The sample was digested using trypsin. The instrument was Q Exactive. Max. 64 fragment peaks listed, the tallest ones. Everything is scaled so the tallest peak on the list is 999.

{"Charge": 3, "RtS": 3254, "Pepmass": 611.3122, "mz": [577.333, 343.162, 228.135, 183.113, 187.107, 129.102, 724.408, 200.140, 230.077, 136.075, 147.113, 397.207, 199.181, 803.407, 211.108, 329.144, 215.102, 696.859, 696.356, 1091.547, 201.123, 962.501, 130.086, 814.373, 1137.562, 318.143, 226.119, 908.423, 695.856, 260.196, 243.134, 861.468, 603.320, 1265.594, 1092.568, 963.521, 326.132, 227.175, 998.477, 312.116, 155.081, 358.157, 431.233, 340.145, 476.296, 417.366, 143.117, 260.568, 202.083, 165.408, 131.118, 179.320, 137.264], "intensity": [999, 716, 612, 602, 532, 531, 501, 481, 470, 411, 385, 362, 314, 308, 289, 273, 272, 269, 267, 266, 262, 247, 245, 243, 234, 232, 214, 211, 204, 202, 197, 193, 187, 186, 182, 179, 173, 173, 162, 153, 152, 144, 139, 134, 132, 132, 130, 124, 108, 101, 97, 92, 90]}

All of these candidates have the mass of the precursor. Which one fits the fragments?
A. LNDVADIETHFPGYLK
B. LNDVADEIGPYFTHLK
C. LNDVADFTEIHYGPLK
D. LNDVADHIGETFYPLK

It is A, LNDVADIETHFPGYLK.

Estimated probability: 99%
Matched peaks:
y(1)-H2O 129.102
y(1)-NH3 130.086
Imm-Y 136.075
y(1) 147.113
int(PG) 155.081
int(DV-CO) 187.107
a(2) 200.140
int(ND-CO) 202.083
b(2)-NH3 211.108
int(DV) 215.102
b(2) 228.135
int(ND) 230.077
int(IE) 243.134
y(2) 260.196
int(PGY) 318.143
b(3)-NH3 326.132
int(NDV) 329.144
b(3) 343.162
y(7)(2+) 431.233
y(5) 577.333
y(12)(2+) 695.856
y(12)(2+) M+1 696.356
y(12)(2+) M+2 696.859
y(6) 724.408
y(7) 861.468
y(8) 962.501
y(9) 1091.547